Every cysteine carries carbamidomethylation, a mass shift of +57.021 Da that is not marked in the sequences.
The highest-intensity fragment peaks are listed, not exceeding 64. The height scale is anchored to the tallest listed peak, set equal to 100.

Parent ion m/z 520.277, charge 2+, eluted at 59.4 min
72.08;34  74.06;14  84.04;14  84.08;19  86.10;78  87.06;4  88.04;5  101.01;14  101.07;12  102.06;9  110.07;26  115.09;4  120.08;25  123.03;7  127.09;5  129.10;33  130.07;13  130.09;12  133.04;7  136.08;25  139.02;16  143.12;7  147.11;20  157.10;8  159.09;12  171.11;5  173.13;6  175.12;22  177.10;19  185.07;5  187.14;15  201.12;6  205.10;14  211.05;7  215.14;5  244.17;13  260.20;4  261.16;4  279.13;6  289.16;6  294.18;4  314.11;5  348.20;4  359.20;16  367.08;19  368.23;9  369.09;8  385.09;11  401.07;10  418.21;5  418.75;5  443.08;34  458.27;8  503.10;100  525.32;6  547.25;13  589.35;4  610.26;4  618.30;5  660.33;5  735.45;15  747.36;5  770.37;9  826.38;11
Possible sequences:
#1 GVLSNAWHR (strong)
Mods: none
Formula: C46H70N16O12
Theoretical neutral mass: 1038.5359 Da
Backbone bonds with an ion: 3 of 8
Neutral mass: 1038.539 Da
Peak identities: {"175.12": "y_1", "770.37": "y_6", "157.10": "b_2", "129.10": "a_2", "72.08": "imm. V", "86.10": "imm. L/I", "87.06": "imm. N", "110.07": "imm. H", "159.09": "imm. W"}

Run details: The biological source of the sample is Mus musculus. Sample conditions: genotype: wild type. Digest: trypsin. Acquisition: HCD on Q Exactive Plus.